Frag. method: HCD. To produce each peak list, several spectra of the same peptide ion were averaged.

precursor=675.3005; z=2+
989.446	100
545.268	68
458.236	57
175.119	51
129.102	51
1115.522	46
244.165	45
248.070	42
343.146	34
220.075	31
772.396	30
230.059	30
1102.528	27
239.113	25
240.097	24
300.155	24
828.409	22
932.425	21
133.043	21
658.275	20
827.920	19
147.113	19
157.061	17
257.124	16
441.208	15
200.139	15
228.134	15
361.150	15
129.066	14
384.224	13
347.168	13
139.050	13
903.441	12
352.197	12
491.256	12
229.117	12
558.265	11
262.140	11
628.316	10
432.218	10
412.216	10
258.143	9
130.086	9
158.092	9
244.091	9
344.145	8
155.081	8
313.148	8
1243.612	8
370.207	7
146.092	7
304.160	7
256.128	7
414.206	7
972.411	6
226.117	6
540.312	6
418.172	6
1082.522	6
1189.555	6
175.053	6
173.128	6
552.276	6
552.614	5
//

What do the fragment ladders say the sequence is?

The precursor has m/z 675.3005 and charge 2+, which gives a neutral mass of 1348.586 Da.

Stepping through the y ions from the C-terminus, beginning from water plus a proton (19.018):
y1 175.119: +156.101 = R
y2 304.160: +129.041 = E
y4 458.236: +154.076 = a gap (could be G + P, in either order)
y5 545.268: +87.032 = S
y7 772.396: +227.128 = a gap (could be A + R, or L/I + N, or Q + V, in either order)
y? 932.425: +160.029 = a gap (could be C + G, in either order)
y? 1102.528: +170.103 = a gap (could be A + V, or G + L/I, in either order)
y? 1189.555: +87.027 = S
Delta mass, final y ion to intact peptide (MH+): 160.04 = a gap (could be C + G, in either order)

b ions, from the N-terminus, starting at a proton (1.007):
b? 248.070: +247.063 = a stretch of undetermined residues
b? 361.150: +113.080 = L/I
b? 418.172: +57.022 = G

These singly charged ions give only part of the sequence: [160.04]SLG[160.029][227.128]S[154.076]ER. Mass does not tell L from I, so L stands for either.

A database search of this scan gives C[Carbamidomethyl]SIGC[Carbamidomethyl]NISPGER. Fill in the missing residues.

160.04 Da is C[Carbamidomethyl], whose residues add up to 160.031.
160.029 Da is C[Carbamidomethyl], whose residues add up to 160.031.
227.128 Da is NI, whose residues add up to 227.127.
154.076 Da is PG, whose residues add up to 154.074.
The peptide's calculated mass is 1348.586 Da.

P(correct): 99%
Annotation: 545.27 is y(5), 458.24 is y(4), 175.12 is y(1), 248.07 is b(2), 343.15 is b(3)-H2O, 220.08 is a(2), 772.40 is y(7), 230.06 is b(2)-H2O, 1102.53 is y(10), 932.43 is y(8), 133.04 is a(1), 441.21 is y(4)-NH3, 200.14 is int. NI-CO, 228.13 is int. NI, 361.15 is b(3), 412.22 is int. NISP, 258.14 is int. SIG, 158.09 is y(1)-NH3, 344.15 is b(3)-H2O M+1, 155.08 is int. PG, 304.16 is y(2), 418.17 is b(4), 1189.56 is y(11)